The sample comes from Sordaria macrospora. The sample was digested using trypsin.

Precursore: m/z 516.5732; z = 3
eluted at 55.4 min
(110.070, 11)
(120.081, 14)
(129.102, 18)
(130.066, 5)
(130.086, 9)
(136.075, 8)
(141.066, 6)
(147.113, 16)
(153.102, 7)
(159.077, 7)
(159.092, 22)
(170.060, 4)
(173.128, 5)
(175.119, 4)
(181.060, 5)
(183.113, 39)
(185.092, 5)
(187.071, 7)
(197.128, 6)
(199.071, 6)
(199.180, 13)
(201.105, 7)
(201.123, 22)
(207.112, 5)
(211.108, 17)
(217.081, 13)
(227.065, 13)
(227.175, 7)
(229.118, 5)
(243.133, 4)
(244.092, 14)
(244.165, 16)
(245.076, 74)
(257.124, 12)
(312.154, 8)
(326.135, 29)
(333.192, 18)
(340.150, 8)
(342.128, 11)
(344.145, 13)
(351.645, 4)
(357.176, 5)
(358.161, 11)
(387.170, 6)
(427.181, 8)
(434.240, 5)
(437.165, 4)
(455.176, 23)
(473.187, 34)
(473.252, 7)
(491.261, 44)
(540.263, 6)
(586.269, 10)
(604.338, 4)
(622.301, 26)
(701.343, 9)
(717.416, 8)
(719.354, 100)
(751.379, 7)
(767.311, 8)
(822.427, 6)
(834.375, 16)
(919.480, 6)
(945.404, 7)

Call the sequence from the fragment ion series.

The neutral mass calculated from the precursor m/z 516.5732 and charge 3+ is 1546.698 Da.

From the C-terminus, the y series, with water plus one proton (19.018) as its origin:
y1 147.113: +128.095 = K
y2 333.192: +186.079 = W
y3 434.240: +101.048 = T
y4 491.261: +57.021 = G
y5 622.301: +131.040 = M
y6 719.354: +97.053 = P
y7 834.375: +115.021 = D
Mass difference, last y ion to MH+: 713.33 = an unassigned stretch

Starting from a proton (1.007), the b series reads from the N-terminus:
b2 229.118: +228.111 = tentatively D + L/I, or E + V, or M + P, order unknown
b3 344.145: +115.027 = D
b4 473.187: +129.042 = E
b5 586.269: +113.082 = L/I

Between the cleavages of b 586.269 and y 834.375, by the precursor mass: 128.07 = Q

These steps get as far as <228.111>DELQDPMGTWK, leaving the gaps open. L = Leu or Ile.

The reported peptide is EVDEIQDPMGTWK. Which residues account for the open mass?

The gap of 228.111 is EV, calculated 228.111.
Whole peptide: calculated 1546.697 Da, measured 1546.698.

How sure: 99%
Peak identities:
y1-H2O+ 129.102
y1-NH3+ 130.086
int(GT-H2O) 141.066
y1+ 147.113
int(GT) 159.077
imm W 159.092
a2+ 201.123
b2-H2O+ 211.108
int(DE-CO) 217.081
int(DE-H2O) 227.065
b2+ 229.118
int(EI) 243.133
int(QD) 244.092
int(DE) 245.076
b3-H2O+ 326.135
y2+ 333.192
int(DEI-H2O) 340.150
b3+ 344.145
int(IQD) 357.176
int(DEI) 358.161
int(PMGT) 387.170
y3+ 434.240
b4-H2O+ 455.176
b4+ 473.187
y4-H2O+ 473.252
y4+ 491.261
b5+ 586.269
y5+ 622.301
y6-H2O+ 701.343
y6+ 719.354
y7+ 834.375
y8-NH3+ 945.404